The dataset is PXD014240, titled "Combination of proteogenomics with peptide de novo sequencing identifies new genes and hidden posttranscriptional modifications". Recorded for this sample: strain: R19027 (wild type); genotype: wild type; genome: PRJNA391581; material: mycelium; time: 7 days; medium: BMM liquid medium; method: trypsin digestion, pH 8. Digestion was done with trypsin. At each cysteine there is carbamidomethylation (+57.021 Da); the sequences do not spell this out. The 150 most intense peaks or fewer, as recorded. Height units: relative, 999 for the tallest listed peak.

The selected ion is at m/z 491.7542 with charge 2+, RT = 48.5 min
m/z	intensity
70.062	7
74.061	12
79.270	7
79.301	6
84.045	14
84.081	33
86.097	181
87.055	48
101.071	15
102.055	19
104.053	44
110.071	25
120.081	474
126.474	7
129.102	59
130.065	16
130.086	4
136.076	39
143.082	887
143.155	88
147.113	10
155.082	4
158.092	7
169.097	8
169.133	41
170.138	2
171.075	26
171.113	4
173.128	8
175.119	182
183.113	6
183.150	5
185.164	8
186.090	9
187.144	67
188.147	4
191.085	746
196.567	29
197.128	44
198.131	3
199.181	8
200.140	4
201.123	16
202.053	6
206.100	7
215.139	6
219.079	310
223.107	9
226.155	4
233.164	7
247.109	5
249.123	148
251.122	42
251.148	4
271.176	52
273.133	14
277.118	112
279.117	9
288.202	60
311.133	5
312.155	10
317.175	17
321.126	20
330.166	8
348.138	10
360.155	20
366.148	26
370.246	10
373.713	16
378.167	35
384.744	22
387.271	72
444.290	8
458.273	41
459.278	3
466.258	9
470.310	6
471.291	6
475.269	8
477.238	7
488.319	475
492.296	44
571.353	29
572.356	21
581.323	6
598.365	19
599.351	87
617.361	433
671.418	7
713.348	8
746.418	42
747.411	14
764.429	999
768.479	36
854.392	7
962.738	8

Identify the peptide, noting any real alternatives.
SMFETVLR, probability 99%

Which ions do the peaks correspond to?
| m/z | ion |
|---|---|
| 175.119 | y1 +R |
| 288.202 | y2 +L |
| 387.271 | y3 +V |
| 488.319 | y4 +T |
| 617.361 | y5 +E |
| 764.429 | y6 +F |
| 219.079 | b2 +SM |
| 366.148 | b3 +F |
| 158.092 | y1-NH3 |
| 271.176 | y2-NH3 |
| 370.246 | y3-NH3 |
| 470.310 | y4-H2O |
| 471.291 | y4-NH3 |
| 599.351 | y5-H2O |
| 746.418 | y6-H2O |
| 373.713 | y6-H2O++ |
| 348.138 | b3-H2O |
| 191.085 | a2 |
| 173.128 | int(TV-CO) |
| 183.113 | int(TV-H2O) |
| 201.123 | int(TV) |
| 249.123 | int(FE-CO) |
| 251.122 | int(MF-CO) |
| 277.118 | int(FE) |
| 279.117 | int(MF) |
| 312.155 | int(ETV-H2O) |
| 330.166 | int(ETV) |
| 360.155 | int(FET-H2O) |
| 378.167 | int(FET) |
| 74.061 | immonium T |
| 84.045 | immonium E-H2O |
| 86.097 | immonium L/I |
| 102.055 | immonium E |
| 104.053 | immonium M |
| 120.081 | immonium F |